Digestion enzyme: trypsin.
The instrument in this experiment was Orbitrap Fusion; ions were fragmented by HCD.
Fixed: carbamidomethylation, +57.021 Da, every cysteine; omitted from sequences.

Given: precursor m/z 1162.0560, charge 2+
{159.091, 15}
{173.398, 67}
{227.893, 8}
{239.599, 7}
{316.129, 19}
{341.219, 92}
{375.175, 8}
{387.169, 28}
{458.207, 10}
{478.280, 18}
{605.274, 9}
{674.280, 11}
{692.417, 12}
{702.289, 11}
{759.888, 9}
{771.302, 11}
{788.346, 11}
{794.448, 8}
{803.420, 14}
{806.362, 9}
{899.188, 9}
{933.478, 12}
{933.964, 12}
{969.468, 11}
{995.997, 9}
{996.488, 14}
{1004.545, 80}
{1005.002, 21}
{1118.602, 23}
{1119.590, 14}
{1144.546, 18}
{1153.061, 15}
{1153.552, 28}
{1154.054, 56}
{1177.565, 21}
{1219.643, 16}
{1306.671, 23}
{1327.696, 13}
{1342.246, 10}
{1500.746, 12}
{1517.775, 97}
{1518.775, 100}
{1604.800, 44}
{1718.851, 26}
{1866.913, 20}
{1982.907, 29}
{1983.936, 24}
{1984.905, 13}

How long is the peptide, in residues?
21 residues.

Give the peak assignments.
y3 +PPK	341.219
y4 +H	478.280
y6 +LT	692.417
y9 +PSQ	1004.545
y10 +N	1118.602
y11 +T	1219.643
y12 +S	1306.671
y14 +PN	1517.775
y15 +S	1604.800
y16 +N	1718.851
y17++ +F	933.478
b2 +WE	316.129
b3 +A	387.169
b4 +A	458.207
b5 +F	605.274
b7 +NS	806.362
b18	1982.907
y14-NH3	1500.746
y19-NH3++	995.997
b6-NH3	702.289
b7-H2O	788.346
precursor-H2O++	1153.061
precursor-NH3++	1153.552
immonium W	159.091
precursor-NH3++ isotope	1154.054
y14 isotope	1518.775

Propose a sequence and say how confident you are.
WEAAFNSPNSTNPSQLTHPPK
Confidence in the match: confident, 99%

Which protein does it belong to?
Uncharacterized protein (FEAC_25860, A0A0D8FRA9), residues 221 to 241.

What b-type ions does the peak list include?
b2, b3, b4, b5, b7 and b18.